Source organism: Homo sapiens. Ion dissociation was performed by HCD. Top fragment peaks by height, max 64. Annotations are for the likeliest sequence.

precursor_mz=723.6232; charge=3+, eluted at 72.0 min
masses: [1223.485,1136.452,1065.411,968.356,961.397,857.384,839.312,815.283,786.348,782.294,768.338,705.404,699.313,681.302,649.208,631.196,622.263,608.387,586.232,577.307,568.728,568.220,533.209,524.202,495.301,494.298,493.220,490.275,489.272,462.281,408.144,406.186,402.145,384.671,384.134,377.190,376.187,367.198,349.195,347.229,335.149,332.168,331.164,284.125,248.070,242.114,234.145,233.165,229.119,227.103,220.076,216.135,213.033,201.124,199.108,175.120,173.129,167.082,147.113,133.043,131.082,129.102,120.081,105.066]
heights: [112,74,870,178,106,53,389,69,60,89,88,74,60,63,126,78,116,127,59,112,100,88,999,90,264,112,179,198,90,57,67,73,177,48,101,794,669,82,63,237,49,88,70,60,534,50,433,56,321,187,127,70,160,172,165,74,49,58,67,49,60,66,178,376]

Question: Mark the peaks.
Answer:
Imm-C(cam) 133.043
internal-SL-CO 173.129
y1 175.120
internal-PE-CO 199.108
internal-SL 201.124
a2 220.076
internal-PE 227.103
internal-PGS 242.114
b2 248.070
internal-PEG 284.125
y2 335.149
b4-H2O 384.134
b4 402.145
y3 406.186
y4 493.220
y9-H2O^2 524.202
y9^2 533.209
y10^2 568.728
internal-PGSC[Carbamidomethyl]PS 586.232
y5 622.263
b6-H2O 631.196
b6 649.208
y6 782.294
b8-H2O 815.283
y7 839.312
y18^2 961.397
y8 968.356
y9 1065.411
y10 1136.452
y11 1223.485

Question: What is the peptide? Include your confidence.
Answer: SC[Carbamidomethyl]PGSC[Carbamidomethyl]PSLSAPEGC[Carbamidomethyl]ESAC[Carbamidomethyl]R (very strong)

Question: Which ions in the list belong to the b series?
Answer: b2, b4 and b6.